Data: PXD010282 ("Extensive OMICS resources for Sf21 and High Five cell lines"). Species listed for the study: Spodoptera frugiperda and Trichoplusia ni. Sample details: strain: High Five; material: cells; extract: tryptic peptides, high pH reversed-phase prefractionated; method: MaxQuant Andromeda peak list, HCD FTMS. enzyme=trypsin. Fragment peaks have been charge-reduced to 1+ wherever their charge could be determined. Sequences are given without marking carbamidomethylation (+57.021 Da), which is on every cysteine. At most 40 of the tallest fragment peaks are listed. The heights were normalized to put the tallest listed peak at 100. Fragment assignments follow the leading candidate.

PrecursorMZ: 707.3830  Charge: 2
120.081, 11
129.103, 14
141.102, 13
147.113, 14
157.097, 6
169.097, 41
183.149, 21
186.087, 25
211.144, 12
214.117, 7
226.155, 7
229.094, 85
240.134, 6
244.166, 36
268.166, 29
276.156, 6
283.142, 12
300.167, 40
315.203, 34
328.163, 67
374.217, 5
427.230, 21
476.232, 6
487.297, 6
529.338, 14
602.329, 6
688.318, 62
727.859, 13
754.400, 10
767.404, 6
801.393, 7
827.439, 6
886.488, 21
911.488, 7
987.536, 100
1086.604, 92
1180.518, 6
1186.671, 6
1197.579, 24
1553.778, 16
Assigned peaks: 147.11 is y1 | 244.17 is y2 | 315.20 is y3 | 529.34 is y5 | 886.49 is y8 | 987.54 is y9 | 1086.60 is y10 | 229.09 is b2 | 328.16 is b3 | 427.23 is b4 | 129.10 is y1-H2O | 226.16 is y2-H2O | 300.17 is a3 | 141.10 is internal AP-CO | 169.10 is internal AP | 214.12 is internal NV
Best match: (+43.01)-ANVVTEEVTIAPK, 85% or something else, 15%
Mods: carbamylation on the N-terminus
Theoretical neutral mass: 1412.7511 Da
Cleavages seen: 8 of 12
Stretches of unproven order: A1-N2, E6-V8, T9-I10